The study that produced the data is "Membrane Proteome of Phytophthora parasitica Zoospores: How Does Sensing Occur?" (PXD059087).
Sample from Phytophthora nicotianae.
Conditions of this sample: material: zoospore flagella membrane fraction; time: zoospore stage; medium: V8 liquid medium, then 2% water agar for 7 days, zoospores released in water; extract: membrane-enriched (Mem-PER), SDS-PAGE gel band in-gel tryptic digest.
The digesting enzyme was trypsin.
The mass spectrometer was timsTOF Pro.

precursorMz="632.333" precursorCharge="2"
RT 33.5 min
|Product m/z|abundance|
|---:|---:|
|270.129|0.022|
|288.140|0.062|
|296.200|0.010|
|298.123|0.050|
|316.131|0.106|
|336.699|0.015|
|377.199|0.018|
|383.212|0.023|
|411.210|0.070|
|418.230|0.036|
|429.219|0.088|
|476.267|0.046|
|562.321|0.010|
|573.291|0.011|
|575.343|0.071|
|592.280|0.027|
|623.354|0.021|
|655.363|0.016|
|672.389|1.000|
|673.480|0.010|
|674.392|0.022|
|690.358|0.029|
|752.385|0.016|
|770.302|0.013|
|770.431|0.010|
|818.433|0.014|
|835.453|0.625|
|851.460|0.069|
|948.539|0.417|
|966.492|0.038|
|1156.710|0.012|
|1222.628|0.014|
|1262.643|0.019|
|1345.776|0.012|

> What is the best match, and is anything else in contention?
EWIYPVVMAR
Confidence in the match: very strong

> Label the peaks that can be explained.
a2 at 288.140, int PVV at 296.200, b2-H2O at 298.123, b2 at 316.131, y6^2 at 336.699, y3 at 377.199, b3-H2O at 411.210, y7^2 at 418.230, b3 at 429.219, y4 at 476.267, y5 at 575.343, b4 at 592.280, y6-NH3 at 655.363, y6 at 672.389, y7-NH3 at 818.433, y7 at 835.453, y8 at 948.539

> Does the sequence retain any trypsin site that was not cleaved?
Missed cleavages: none.